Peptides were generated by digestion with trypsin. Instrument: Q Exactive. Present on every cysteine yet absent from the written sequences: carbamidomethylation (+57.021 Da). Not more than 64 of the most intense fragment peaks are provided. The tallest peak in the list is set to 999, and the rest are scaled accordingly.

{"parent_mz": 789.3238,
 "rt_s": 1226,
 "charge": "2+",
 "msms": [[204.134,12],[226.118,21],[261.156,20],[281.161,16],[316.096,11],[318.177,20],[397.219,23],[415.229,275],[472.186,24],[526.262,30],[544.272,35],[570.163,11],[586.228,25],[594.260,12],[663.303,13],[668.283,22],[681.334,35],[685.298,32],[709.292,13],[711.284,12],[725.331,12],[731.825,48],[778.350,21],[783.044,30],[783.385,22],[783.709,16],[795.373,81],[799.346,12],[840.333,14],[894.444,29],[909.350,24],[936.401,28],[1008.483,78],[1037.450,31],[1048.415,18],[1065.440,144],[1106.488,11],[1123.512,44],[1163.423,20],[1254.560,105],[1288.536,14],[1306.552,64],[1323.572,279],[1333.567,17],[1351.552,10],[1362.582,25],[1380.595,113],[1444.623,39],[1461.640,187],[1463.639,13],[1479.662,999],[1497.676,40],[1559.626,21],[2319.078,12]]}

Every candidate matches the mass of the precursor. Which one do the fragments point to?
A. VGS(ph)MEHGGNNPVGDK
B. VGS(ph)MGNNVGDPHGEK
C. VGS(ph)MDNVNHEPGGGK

VGS(ph)MDNVNHEPGGGK, choice C. A count of matched b and y ions gives 3 for A, 3 for B and 14 for C.

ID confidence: very strong, 99%
Assigned peaks:
m/z 204.134: y2
m/z 226.118: b3-H3PO4
m/z 261.156: y3
m/z 318.177: y4
m/z 415.229: y5
m/z 472.186: b5-H3PO4
m/z 526.262: y6-H2O
m/z 544.272: y6
m/z 570.163: b5
m/z 586.228: b6-H3PO4
m/z 681.334: y7
m/z 685.298: b7-H3PO4
m/z 711.284: y13++
m/z 778.350: y8-NH3
m/z 795.373: y8
m/z 799.346: b8-H3PO4
m/z 894.444: y9
m/z 936.401: b9-H3PO4
m/z 1008.483: y10
m/z 1065.440: b10-H3PO4
m/z 1106.488: y11-NH3
m/z 1123.512: y11
m/z 1163.423: b10
m/z 1254.560: y12
m/z 1323.572: y13-H3PO4
m/z 1333.567: b14-H3PO4
m/z 1380.595: y14-H3PO4